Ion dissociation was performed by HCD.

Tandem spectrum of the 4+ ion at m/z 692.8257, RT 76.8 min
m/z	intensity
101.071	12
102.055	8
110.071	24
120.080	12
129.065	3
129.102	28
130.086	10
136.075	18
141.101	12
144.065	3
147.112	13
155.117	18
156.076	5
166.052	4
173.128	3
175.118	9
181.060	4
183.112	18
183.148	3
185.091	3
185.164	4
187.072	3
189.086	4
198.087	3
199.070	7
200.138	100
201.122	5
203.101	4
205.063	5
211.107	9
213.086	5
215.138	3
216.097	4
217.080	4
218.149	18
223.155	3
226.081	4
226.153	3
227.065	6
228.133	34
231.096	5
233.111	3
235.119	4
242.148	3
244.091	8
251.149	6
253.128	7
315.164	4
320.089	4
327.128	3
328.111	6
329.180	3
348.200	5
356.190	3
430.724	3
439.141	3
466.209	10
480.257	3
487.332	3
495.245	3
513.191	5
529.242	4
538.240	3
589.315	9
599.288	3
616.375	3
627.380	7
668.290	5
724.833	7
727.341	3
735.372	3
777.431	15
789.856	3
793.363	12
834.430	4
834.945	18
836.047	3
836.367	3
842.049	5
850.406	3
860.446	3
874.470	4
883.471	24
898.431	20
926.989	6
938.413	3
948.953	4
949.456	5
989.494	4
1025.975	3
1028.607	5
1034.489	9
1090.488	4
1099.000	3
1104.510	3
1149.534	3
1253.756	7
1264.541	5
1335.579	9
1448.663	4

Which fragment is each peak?
147.112 -> y1 +K, 218.149 -> y2 +A, 860.446 -> y7, 430.724 -> y7 2+, 495.245 -> y8 2+ +E, 1104.510 -> y9 +D, 1264.541 -> y10 +C(+57.02), 1335.579 -> y11 +A, 668.290 -> y11 2+, 1448.663 -> y12 +L, 724.833 -> y12 2+, 793.363 -> y13 2+ +H, 529.242 -> y13 3+, 898.431 -> y15 2+ +PL, 599.288 -> y15 3+, 948.953 -> y16 2+ +T, 1034.489 -> y18 2+ +GN, 1099.000 -> y19 2+ +E, 1149.534 -> y20 2+ +T, 228.133 -> b2 +NI, 356.190 -> b3 +Q, 129.102 -> y1-H2O, 130.086 -> y1-NH3, 201.122 -> y2-NH3, 329.180 -> y3-H2O, 1025.975 -> y18-NH3 2+, 1090.488 -> y19-NH3 2+, 211.107 -> b2-NH3, 200.138 -> a2, 187.072 -> internal EG, 189.086 -> internal DT-CO, 198.087 -> internal NT-H2O, 199.070 -> internal DT-H2O, 203.101 -> internal TE-CO, 213.086 -> internal TE-H2O, 216.097 -> internal NT, 217.080 -> internal DT, 223.155 -> internal LH-CO, 231.096 -> internal TE, 242.148 -> internal IQ, 244.091 -> internal QD, 251.149 -> internal LH, 348.200 -> internal PLH, 101.071 -> immonium Q, 102.055 -> immonium E, 110.071 -> immonium H, 949.456 -> y16 2+ isotope

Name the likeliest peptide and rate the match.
{"NIQDTEGNTPLHLAC(+57.02)DEERVEEAK": 0.99}

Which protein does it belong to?
26S proteasome non-ATPase regulatory subunit 10 (PSMD10, O75832), residues 166 to 189.

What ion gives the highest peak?
Ion: a2. m/z: 200.138. Corresponds to the first 2 residues (NI), charge 1+, minus CO.